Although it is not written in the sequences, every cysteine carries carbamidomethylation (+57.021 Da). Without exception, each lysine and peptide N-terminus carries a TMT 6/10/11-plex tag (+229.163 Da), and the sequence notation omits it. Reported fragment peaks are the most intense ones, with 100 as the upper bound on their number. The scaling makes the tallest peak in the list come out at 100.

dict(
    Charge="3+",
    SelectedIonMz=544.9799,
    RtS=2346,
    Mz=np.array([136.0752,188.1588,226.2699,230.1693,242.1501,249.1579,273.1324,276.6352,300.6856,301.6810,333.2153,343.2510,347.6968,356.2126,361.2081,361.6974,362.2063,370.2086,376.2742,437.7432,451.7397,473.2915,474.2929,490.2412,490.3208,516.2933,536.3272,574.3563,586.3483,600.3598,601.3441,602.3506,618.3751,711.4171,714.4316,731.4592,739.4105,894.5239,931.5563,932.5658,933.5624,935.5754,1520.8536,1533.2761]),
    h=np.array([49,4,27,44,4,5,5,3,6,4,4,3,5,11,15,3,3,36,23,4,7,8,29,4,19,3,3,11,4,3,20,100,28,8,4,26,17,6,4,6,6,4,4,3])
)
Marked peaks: 376.2742 is y1, 490.3208 is y2, 618.3751 is y3, 731.4592 is y4, 894.5239 is y5, 516.2933 is y6++, 361.2081 is b1, 474.2929 is b2, 602.3506 is b3, 739.4105 is b4, 370.2086 is b4++, 451.7397 is b5++, 473.2915 is y2-NH3, 601.3441 is y3-NH3, 714.4316 is y4-NH3, 361.6974 is b4-NH3++, 333.2153 is a1, 574.3563 is a3, 711.4171 is a4, 242.1501 is internal LQ, 136.0752 is imm(Y), 230.1693 is cleaved tag
Interpretation: MLQHYLQNK [99%]
Modifications: only the fixed ones
Molecular formula: C68[13C]8H123N17[15N]2O18S
Monoisotopic mass: 1631.9223 Da
Mass error: -2.7 ppm
Source protein: Nucleoporin NUP188 (NUP188, Q5SRE5)
Order not shown by the fragments: none

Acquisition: Origin (species): Homo sapiens. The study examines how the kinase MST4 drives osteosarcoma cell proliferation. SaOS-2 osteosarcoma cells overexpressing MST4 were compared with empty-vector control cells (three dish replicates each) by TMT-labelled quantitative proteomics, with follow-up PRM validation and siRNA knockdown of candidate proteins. Recorded for this sample: strain: SaOS-2; material: osteosarcoma cells; tmt mix: MST4 overexpression and empty vector control, three replicates each. Digest: trypsin. The mass spectrometer used was Orbitrap Fusion, with HCD as the fragmentation method.